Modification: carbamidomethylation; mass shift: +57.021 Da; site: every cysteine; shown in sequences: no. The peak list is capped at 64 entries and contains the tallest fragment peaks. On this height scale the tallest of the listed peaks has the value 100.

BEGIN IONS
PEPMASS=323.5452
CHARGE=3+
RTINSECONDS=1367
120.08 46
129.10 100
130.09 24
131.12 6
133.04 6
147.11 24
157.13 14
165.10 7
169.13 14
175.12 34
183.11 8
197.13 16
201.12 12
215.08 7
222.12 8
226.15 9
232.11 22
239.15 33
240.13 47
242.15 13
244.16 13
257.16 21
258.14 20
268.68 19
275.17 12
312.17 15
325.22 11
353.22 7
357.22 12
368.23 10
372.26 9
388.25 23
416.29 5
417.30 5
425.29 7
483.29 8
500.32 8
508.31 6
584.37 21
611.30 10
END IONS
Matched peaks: 147.11 y1 +K, 275.17 y2 +Q, 388.25 y3 +L, 244.16 y4 2+ +V, 584.37 y5 +P, 257.16 b2 +KQ, 129.10 y1-H2O, 130.09 y1-NH3, 258.14 y2-NH3, 239.15 b2-H2O, 240.13 b2-NH3, 120.08 b2-H2O 2+, 368.23 b3-NH3, 169.13 internal PV-CO, 197.13 internal PV, 226.15 internal KP, 242.15 internal LQ, 325.22 internal KPV
Suggested sequence: KQKPVLQK (99%)
Matched intensity: 66%
Cleavages seen: 6 of 7
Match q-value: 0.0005

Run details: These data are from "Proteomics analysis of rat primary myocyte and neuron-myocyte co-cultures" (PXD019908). Organism: Rattus norvegicus. Cleaved with trypsin. For these measurements the instrument was Q Exactive.